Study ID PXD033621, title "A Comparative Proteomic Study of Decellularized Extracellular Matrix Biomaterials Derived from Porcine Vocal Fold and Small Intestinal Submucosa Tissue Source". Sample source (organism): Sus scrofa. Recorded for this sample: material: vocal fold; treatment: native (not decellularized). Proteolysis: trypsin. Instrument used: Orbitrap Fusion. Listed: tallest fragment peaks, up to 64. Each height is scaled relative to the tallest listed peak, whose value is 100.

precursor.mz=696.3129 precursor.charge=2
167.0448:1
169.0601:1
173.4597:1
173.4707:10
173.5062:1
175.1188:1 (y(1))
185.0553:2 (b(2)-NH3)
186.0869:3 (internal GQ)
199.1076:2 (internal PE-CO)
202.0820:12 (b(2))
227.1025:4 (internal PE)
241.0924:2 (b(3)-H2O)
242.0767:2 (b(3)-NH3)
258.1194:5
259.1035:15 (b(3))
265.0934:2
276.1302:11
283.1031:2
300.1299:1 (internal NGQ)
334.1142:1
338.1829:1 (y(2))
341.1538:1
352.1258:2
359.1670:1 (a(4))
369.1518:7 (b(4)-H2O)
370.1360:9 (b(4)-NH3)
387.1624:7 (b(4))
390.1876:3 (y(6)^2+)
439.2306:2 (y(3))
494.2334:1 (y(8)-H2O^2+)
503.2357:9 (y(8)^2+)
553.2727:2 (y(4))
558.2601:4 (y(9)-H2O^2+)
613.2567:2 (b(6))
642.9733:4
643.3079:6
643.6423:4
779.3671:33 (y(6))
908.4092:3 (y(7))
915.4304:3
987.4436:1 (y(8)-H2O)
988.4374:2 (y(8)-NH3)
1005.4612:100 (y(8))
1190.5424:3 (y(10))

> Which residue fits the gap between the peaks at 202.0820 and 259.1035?
Difference 57.0215, in line with glycine (G) (residue mass 57.0215).

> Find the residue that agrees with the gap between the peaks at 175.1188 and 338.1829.
The residue matching the gap of 163.0641 is tyrosine (Y), residue mass 163.0633.

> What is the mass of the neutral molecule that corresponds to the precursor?
1390.611 Da, i.e. (m/z − 1.00728) × 2.

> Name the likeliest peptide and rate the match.
SNGQPEPENTYR
Chance of being right: 99%
Lower-ranked matches: nothing close